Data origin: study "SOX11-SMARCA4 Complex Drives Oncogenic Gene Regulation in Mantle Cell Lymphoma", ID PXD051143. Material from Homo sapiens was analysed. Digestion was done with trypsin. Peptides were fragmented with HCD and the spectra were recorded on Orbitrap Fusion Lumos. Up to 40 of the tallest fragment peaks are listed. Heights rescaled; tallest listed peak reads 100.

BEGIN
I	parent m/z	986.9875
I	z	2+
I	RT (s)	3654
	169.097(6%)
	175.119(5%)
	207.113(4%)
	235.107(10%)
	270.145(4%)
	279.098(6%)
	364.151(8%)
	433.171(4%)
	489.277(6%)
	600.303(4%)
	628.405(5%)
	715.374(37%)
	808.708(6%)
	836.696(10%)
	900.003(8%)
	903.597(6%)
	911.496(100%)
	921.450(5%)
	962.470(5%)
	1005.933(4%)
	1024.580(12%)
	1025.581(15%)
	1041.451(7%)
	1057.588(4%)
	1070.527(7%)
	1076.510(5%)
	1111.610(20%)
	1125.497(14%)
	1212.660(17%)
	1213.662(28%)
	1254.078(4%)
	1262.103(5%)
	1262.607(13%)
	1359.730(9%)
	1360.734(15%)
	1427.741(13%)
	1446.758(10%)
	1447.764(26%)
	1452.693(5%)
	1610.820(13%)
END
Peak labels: 175.12 y1 | 207.11 a2 | 235.11 b2 | 364.15 b3 | 489.28 y4 | 715.37 y6 | 911.50 y8 | 1024.58 y9 | 1025.58 y9 13C | 1111.61 y10 | 1212.66 y11 | 1359.73 y12 | 1360.73 y12 13C | 1446.76 y13
Match: YAEYSFTSLPVPESNLR, near certain
PTMs: none; Calculated mass: 1971.9578 Da; Organism: Homo sapiens; Residues whose order the peaks leave open: Y1-A2, P10-V11, P12-E13, S14-L16